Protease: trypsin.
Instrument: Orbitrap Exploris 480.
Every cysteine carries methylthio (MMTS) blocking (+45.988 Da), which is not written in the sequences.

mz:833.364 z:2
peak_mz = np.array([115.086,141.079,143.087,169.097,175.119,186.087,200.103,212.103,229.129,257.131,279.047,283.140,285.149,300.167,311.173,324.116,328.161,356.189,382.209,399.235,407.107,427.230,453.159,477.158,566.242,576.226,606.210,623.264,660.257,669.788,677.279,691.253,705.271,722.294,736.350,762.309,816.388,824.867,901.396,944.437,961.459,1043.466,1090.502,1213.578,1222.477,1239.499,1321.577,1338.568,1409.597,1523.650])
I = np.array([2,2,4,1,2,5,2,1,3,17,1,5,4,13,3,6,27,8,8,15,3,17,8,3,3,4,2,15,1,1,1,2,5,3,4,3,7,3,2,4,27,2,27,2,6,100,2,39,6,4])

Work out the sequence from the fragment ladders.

Precursor neutral mass is 1664.713 Da (m/z 833.364, charge state 2+).

y ions in order from the C-terminus, measured from water plus a proton (19.018):
y1 175.119: +156.101 = R
y2 324.116: +148.997 = C(+45.99)
y3 453.159: +129.043 = E
y4 566.242: +113.083 = L/I
y5 623.264: +57.022 = G
y6 736.350: +113.086 = L/I
y8 961.459: +225.109 = a gap that could be P + Q
y9 1090.502: +129.043 = E
y10 1239.499: +148.997 = C(+45.99)
y11 1338.568: +99.069 = V
y12 1409.597: +71.029 = A
y(n) 1523.650: +114.053 = a mass that would fit N, or G + G
The whole peptide (MH+) lies 142.07 above the last y ion, matching a mass that would fit A + A

Take a proton (1.007) as the start and read the b series from the N-terminus:
b(n) 200.103: +199.096 = a gap that could be A + Q
b(n) 328.161: +128.058 = a gap that could be Q, or A + G
b(n) 427.230: +99.069 = V
b(n) 576.226: +148.996 = C(+45.99)
b(n) 705.271: +129.045 = E
b(n) 1043.466: +338.195 = a gap, not read here
b(n) 1213.578: +170.112 = a gap that could be A + V, or G + L/I
Gap between the last b ion and the whole peptide (MH+, less water): 434.13 = a gap, not read here

Given the precursor mass, the b ion at 200.103 and the y ion at 1523.650 break bonds that are 57.03 apart: G
Given the precursor mass, the b ion at 200.103 and the y ion at 1409.597 break bonds that are 57.03 apart: G

Together the steps give {142.07}GGAVCE{225.109}LGLECR, with each open stretch written as its mass. L is written for L/I.

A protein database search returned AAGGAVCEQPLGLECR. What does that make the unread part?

142.07 = AA (calculated 142.074)
225.109 = QP (calculated 225.111)
Total: 1664.714 Da calculated, 1664.713 Da from the precursor.

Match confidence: 99%
Identified fragments:
* 115.086 = a2
* 175.119 = y1
* 186.087 = internal-AGG
* 200.103 = b3
* 279.047 = internal-CE
* 300.167 = a5
* 324.116 = y2
* 328.161 = b5
* 399.235 = a6
* 407.107 = internal-CEQ
* 427.230 = b6
* 453.159 = y3
* 566.242 = y4
* 576.226 = b7
* 623.264 = y5
* 669.788 = y11 2+
* 677.279 = a8
* 705.271 = b8
* 736.350 = y6
* 944.437 = y8-NH3
* 961.459 = y8
* 1043.466 = b11
* 1090.502 = y9
* 1213.578 = b13
* 1222.477 = y10-NH3
* 1239.499 = y10
* 1338.568 = y11
* 1409.597 = y12
* 1523.650 = y14